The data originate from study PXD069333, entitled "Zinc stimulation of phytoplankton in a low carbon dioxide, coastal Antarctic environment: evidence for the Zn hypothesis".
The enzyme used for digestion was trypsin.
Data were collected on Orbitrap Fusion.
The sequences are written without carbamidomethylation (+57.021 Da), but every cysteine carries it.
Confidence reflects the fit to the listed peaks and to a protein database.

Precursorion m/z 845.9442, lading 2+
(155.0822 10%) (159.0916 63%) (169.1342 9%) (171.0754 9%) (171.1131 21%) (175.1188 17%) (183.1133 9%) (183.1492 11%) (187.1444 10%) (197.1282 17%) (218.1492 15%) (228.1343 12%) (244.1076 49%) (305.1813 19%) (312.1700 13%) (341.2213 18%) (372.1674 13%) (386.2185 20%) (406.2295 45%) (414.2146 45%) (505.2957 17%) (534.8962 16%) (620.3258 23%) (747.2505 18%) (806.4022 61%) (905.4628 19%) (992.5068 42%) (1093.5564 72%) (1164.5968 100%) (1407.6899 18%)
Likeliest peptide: IGIGWATSVWDVTSAK (99%)
Elemental formula: C78H119N19O23
Precursor error: +0.7 ppm
Share of listed intensity explained: 79%
Backbone bonds with an ion: 13 of 15
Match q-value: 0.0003
Measured neutral mass: 1689.874 Da
Order not shown by the fragments: I1-G2, A15-K16
Labelled peaks:
- 159.0916: W immonium
- 171.1131: b2
- 218.1492: y2
- 228.1343: int GIG
- 244.1076: int GW
- 305.1813: y3
- 341.2213: b4
- 406.2295: y4
- 414.2146: int GIGW
- 505.2957: y5
- 620.3258: y6
- 806.4022: y7
- 905.4628: y8
- 992.5068: y9
- 1093.5564: y10
- 1164.5968: y11
- 1407.6899: y13